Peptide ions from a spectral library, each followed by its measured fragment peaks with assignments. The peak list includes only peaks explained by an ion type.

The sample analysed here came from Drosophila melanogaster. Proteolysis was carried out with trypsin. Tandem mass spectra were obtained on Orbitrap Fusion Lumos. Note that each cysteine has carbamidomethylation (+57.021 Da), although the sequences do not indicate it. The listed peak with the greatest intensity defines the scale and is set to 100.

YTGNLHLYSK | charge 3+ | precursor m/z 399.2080
110.0698	8	H immonium
129.1003	11	y1-H2O
131.0800	7	internal TG-CO
136.0739	100	Y immonium
147.1106	10	y1
159.0747	7	internal TG
172.0691	5	internal GN
216.1312	5	y2-H2O
223.1525	3	internal LH-CO
234.1421	17	y2
237.1208	13	a2
251.1474	10	internal LH
273.1171	6	internal TGN
364.2283	4	internal LHL
397.2043	19	y3
414.2116	3	internal HLY
422.2095	5	internal GNLH
437.7322	3	y7²⁺
508.2649	5	y9-NH3²⁺
510.2862	20	y4
629.3348	2	y5-H2O
647.3447	33	y5
760.4203	13	y6
781.3851	2	b7-H2O
874.4573	3	y7
914.4704	6	y8-NH3
931.4830	28	y8
1032.5344	11	y9
Assignment confidence: confident

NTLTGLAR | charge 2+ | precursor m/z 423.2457
158.0935	2	y1-NH3
175.1187	9	y1
188.1024	14	a2
198.0868	6	b2-H2O
216.0966	13	b2
246.1568	3	y2
311.1722	6	b3-H2O
416.2596	28	y4
500.2742	5	y5-NH3
517.3098	100	y5
630.3928	78	y6
Assignment confidence: confident